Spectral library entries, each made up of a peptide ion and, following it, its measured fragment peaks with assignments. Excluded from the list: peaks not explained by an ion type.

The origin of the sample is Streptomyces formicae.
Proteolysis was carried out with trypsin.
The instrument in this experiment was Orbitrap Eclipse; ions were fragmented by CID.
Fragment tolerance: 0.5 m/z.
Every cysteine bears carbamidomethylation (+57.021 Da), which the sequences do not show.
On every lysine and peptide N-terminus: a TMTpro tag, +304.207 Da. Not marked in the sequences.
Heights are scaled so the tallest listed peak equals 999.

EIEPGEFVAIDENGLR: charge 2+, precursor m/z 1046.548
406.3   28 a(1),
434.3   167 b(1),
442.2   20 y(4)-NH3,
459.3   48 y(4),
519.3   33 a(2),
547.3   131 b(2),
588.3   241 y(5),
589.1   27 y(5) isotope,
648.3   39 a(3),
676.4   472 b(3),
677.3   21 b(3) isotope,
703.3   66 y(6),
816.4   42 y(7),
887.4   74 y(8),
888.6   23 y(8) isotope,
959.5   95 b(6),
986.5   55 y(9),
1106.5   55 b(7),
1107.5   23 b(7) isotope,
1133.6   125 y(10),
1205.6   147 b(8),
1262.6   19 y(11),
1276.7   108 b(9),
1277.6   21 b(9) isotope,
1319.7   47 y(12),
1320.7   16 y(12) isotope,
1389.8   88 b(10),
1398.7   32 y(13)-H2O,
1416.7   999 y(13),
1417.7   181 y(13) isotope,
1504.8   259 b(11),
1505.7   49 b(11) isotope,
1527.8   31 y(14)-H2O,
1528.6   15 y(14)-H2O isotope,
1545.8   246 y(14),
1546.7   54 y(14) isotope,
1633.8   46 b(12),
1658.8   208 y(15),
1747.8   17 b(13),
1917.9   60 b(15),
1918.9   17 b(15) isotope
Estimated confidence: secure

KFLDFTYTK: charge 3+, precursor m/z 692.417
369.3   61 b(1)²⁺,
451.3   171 y(1),
499.4   182 b(3)²⁺,
552.3   253 y(2),
556.8   999 b(4)²⁺,
630.4   256 b(5)²⁺,
671.9   96 b(6)-H2O²⁺,
680.9   318 b(6)²⁺,
715.4   206 y(3),
753.5   91 b(7)-H2O²⁺,
762.4   108 b(7)²⁺,
813.0   101 b(8)²⁺,
816.4   145 y(4),
963.6   466 y(5),
964.5   190 y(5) isotope,
1078.6   110 y(6),
1079.6   42 y(6) isotope,
1191.6   42 y(7),
1338.7   36 y(8)
Estimated confidence: secure

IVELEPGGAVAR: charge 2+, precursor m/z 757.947
390.3   150 a(1),
418.3   458 b(1),
517.4   200 b(2),
627.4   999 y(7),
646.4   328 b(3),
738.4   42 y(8)-H2O,
748.9   67 precursor-H2O²⁺,
869.5   279 y(9),
888.6   970 b(5),
889.6   107 b(5) isotope,
998.6   277 y(10),
999.6   45 y(10) isotope,
1097.6   824 y(11),
1170.7   49 b(9),
1269.8   49 b(10),
1340.8   85 b(11)
Estimated confidence: secure

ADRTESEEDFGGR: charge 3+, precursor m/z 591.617
324.2   30 b(3)²⁺,
436.2   687 y(4),
437.2   121 y(4) isotope,
439.2   76 b(5)²⁺,
491.3   89 b(2),
547.2   49 b(7)²⁺,
551.3   61 y(5),
611.8   46 b(8)²⁺,
641.7   128 y(11)²⁺,
669.3   999 b(9)²⁺,
680.3   58 y(6),
681.2   19 y(6) isotope,
742.8   48 b(10)²⁺,
771.3   52 b(11)²⁺,
799.8   59 b(12)²⁺,
809.3   253 y(7),
860.4   22 b(5)-NH3,
896.4   66 y(8),
897.4   25 y(8) isotope,
1126.4   16 y(10)
Estimated confidence: secure

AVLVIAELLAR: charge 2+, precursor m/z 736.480
348.2   135 a(1),
376.2   699 b(1),
472.4   533 y(4),
475.4   563 b(2),
588.4   482 b(3),
601.4   83 y(5),
670.4   80 b(4)-NH3,
672.5   200 y(6),
687.5   635 b(4),
688.4   93 b(4) isotope,
727.4   274 precursor-H2O²⁺,
785.5   317 y(7),
800.5   409 b(5),
871.6   181 b(6),
872.5   83 b(6) isotope,
884.6   459 y(8),
885.6   79 y(8) isotope,
997.7   697 y(9),
998.7   172 y(9) isotope,
1000.6   610 b(7),
1001.7   102 b(7) isotope,
1096.7   999 y(10),
1097.7   181 y(10) isotope,
1113.7   186 b(8),
1226.8   118 b(9),
1297.9   132 b(10)
Estimated confidence: secure